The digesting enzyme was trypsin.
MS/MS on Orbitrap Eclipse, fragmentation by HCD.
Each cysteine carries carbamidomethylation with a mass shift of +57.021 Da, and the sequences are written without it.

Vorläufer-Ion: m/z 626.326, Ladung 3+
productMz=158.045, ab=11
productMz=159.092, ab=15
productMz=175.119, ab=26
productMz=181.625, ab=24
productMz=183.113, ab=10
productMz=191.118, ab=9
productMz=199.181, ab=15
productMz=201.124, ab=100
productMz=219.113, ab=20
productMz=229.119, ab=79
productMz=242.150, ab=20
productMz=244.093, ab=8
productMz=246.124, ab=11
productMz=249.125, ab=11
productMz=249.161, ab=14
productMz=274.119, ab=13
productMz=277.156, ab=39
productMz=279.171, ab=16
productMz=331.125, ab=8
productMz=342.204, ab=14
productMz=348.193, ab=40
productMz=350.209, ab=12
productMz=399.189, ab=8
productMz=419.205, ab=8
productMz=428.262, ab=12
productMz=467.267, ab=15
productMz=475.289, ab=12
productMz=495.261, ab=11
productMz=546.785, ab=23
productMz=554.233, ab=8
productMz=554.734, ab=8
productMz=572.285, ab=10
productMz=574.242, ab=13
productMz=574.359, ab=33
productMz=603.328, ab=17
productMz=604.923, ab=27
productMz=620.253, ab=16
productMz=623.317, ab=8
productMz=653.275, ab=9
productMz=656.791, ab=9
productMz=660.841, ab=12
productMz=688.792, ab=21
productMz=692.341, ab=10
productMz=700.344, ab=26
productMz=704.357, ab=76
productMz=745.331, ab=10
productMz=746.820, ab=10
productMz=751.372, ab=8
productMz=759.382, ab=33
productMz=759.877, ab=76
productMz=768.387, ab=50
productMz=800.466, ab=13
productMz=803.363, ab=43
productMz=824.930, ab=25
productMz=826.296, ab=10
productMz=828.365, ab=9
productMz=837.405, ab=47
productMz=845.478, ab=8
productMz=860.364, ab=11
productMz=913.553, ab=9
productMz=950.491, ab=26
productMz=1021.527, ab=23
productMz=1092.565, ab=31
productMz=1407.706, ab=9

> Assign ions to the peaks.
ion	m/z
y1 +R	175.119
y4 +FYS	572.285
y5 +Q	700.344
y6 +H	837.405
y6^2	419.205
y7 +L	950.491
y8 +A	1021.527
y9 +A	1092.565
y9^2	546.785
y10^2 +I	603.328
y11^2 +D	660.841
y12 +S	1407.706
y12^2	704.357
y13^2 +Q	768.387
y14^2 +I	824.930
b2 +DL	229.119
b3 +I	342.204
y13-H2O^2	759.382
y13-NH3^2	759.877
a2	201.124
int(IQ)	242.150
int(QSD)	331.125

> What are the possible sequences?
DLIQSDIAALHQFYSR
Assignment confidence: 99%

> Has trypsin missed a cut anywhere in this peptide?
No, none.

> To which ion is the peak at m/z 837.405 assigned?
m/z 837.405 is labelled y6, which refers to the last 6 residues (HQFYSR), charge 1+.

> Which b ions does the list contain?
b2 and b3.

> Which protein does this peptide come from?
N-lysine methyltransferase SMYD2 (Smyd2, A0A9J7JJU8), residues 147 to 162; it is shared, with other genes numbering 3.